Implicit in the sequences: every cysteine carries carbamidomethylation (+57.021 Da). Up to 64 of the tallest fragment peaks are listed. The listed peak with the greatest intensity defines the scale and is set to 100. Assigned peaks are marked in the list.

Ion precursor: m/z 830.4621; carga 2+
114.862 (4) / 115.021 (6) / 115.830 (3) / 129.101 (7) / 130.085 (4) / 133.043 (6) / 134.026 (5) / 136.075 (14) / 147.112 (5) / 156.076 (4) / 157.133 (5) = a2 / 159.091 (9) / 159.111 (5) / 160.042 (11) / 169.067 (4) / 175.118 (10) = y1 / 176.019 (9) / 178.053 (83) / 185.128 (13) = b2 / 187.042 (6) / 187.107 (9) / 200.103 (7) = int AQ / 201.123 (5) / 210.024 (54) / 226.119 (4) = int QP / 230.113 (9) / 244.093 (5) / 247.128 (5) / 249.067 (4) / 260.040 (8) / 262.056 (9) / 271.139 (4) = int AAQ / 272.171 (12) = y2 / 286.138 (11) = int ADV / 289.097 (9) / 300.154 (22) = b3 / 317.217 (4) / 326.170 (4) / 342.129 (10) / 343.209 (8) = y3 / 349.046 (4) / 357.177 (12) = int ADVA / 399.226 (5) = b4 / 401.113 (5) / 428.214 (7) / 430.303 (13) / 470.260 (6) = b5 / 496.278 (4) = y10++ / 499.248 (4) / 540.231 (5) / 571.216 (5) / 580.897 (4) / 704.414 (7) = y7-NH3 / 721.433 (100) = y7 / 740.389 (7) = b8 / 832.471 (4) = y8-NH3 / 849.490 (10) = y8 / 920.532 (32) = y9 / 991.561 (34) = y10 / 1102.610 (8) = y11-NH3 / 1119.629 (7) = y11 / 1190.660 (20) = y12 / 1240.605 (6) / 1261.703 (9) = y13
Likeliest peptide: LADVAAQAAQPPALAPR (99%)
Modified residues: none; Formula: C73H122N22O22; Calculated monoisotopic mass: 1658.9104 Da; Measured neutral mass: 1658.910 Da; Residues the ladder does not order: L1-A2, P11-L14

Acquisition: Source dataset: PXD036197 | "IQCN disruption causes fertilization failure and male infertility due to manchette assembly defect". Sample from Mus musculus. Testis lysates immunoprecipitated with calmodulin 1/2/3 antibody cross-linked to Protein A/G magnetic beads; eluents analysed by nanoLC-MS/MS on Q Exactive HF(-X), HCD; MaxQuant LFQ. Recorded for this sample: strain: C57BL/6J; material: testis; time: 8 weeks of age; extract: calmodulin immunoprecipitation eluate. Proteolytic enzyme: trypsin. Analysis was carried out on Q Exactive HF. Processing: isotope clusters collapsed and converted to charge 1; other peaks left as measured.